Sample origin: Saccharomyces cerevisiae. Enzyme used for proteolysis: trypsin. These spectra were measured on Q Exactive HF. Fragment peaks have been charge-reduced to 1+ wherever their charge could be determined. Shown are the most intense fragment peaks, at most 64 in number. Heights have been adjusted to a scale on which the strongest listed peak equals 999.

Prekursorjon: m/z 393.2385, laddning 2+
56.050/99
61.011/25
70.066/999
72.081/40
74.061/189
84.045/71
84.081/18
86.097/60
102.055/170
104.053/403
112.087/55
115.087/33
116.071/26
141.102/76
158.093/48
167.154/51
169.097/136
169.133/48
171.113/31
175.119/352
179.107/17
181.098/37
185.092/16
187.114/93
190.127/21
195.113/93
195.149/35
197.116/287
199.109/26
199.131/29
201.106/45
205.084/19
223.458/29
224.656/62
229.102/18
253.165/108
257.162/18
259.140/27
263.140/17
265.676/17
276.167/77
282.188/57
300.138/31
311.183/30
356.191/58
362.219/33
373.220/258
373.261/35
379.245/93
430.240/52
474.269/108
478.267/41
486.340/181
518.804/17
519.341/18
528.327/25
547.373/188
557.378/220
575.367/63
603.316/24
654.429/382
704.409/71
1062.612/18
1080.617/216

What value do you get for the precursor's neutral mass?
Neutral mass = 2 × (m/z − 1.00728) = 784.462 Da.

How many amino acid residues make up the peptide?
Residues: 7.

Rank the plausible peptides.
MPAIVVR
Confidence in the match: almost certain, 98%

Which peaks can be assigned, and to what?
m/z 70.066: imm P
m/z 72.081: imm V
m/z 86.097: imm L/I
m/z 104.053: imm M
m/z 112.087: imm R-NH3
m/z 141.102: PA-CO internal
m/z 158.093: y(1)-NH3
m/z 169.097: PA internal
m/z 175.119: y(1)
m/z 201.106: a(2)
m/z 229.102: b(2)
m/z 257.162: y(2)-NH3
m/z 300.138: b(3)
m/z 486.340: y(4)
m/z 557.378: y(5)
m/z 654.429: y(6)

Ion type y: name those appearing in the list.
y1, y4, y5 and y6.

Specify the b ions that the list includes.
b2 and b3.